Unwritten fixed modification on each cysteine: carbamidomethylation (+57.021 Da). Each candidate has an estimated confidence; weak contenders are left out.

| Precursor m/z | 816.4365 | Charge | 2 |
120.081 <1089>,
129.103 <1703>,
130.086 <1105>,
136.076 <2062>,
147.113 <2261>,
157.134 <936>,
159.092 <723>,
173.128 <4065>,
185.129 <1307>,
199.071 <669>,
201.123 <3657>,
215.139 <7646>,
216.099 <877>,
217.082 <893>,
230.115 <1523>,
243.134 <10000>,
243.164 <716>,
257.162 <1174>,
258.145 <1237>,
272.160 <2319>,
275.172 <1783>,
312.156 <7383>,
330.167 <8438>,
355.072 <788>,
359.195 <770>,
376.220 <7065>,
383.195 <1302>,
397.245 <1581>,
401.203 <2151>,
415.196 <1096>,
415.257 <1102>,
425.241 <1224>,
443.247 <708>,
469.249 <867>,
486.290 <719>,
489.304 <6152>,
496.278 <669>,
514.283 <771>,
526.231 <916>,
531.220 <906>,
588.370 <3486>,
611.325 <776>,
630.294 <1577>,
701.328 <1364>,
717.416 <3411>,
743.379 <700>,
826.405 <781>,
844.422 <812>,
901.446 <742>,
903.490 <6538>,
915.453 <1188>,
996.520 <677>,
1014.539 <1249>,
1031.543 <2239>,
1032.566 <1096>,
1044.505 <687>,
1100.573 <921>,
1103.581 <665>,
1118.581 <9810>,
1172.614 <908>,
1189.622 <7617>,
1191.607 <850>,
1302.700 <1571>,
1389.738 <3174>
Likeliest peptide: LESLASQWEVLTQK
Conf.: 99%
PTMs: none
Chemical formula: C73H118N18O24
Backbone bonds with an ion: 12 of 13
Precursor neutral mass: 1630.858 Da
Fragment matches:
147.113,y1
275.172,y2
376.220,y3
489.304,y4
588.370,y5
717.416,y6
903.490,y7
1031.543,y8
1118.581,y9
1189.622,y10
1302.700,y11
1389.738,y12
243.134,b2
330.167,b3
443.247,b4
514.283,b5
915.453,b8
1044.505,b9
129.103,y1-H2O
130.086,y1-NH3
257.162,y2-H2O
258.145,y2-NH3
359.195,y3-NH3
1014.539,y8-NH3
1100.573,y9-H2O
1172.614,y10-NH3
312.156,b3-H2O
425.241,b4-H2O
496.278,b5-H2O
215.139,a2
415.257,a4
486.290,a5
157.134,internal-LA-CO
173.128,internal-SL-CO
185.129,internal-LA
199.071,internal-ES-H2O
201.123,internal-SL
216.099,internal-SQ
217.082,internal-ES
230.115,internal-TQ
272.160,internal-SLA
401.203,internal-ESLA
415.196,internal-WEV
531.220,internal-SQWE
159.092,immonium W

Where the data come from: Proteolysis was carried out with trypsin. Measured on Q Exactive HF.